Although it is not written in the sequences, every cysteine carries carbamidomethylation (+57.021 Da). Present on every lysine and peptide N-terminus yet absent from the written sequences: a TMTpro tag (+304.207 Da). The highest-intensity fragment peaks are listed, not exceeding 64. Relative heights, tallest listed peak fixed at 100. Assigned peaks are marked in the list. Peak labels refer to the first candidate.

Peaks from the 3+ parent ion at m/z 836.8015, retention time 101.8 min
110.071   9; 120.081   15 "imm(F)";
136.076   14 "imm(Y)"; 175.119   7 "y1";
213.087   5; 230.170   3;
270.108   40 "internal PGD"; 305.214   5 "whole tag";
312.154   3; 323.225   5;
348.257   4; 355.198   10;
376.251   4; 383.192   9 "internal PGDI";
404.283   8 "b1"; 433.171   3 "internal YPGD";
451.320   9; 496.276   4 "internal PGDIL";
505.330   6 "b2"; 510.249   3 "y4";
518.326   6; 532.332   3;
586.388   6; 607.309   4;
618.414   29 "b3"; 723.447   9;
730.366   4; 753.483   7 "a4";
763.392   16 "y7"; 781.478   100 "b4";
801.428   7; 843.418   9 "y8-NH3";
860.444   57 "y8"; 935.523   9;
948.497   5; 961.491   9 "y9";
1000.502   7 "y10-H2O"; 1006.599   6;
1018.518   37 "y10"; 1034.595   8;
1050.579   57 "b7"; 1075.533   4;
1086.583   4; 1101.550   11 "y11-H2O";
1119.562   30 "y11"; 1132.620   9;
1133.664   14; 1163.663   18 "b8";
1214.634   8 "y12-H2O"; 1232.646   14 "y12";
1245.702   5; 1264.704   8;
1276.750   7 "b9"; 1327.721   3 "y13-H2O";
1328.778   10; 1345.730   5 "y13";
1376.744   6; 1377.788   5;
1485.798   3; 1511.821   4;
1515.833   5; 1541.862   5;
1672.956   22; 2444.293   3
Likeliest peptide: VTLYPGDILLTGTPPGVGMFR (0.99)
Modifications: only the fixed ones
Precursor mass error: +1.8 ppm
Matched intensity: 70%
Species: Rattus norvegicus
Measured neutral mass: 2507.383 Da

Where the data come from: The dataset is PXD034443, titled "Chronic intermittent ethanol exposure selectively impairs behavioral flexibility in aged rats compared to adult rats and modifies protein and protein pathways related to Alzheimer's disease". Organism: Rattus norvegicus. Sample details: material: hippocampus; time: aged (70 weeks old at start); tmt mix: ethanol gavage and water gavage rats; fraction: 19. Cleavage enzyme: trypsin. Instrument of acquisition: Q Exactive HF.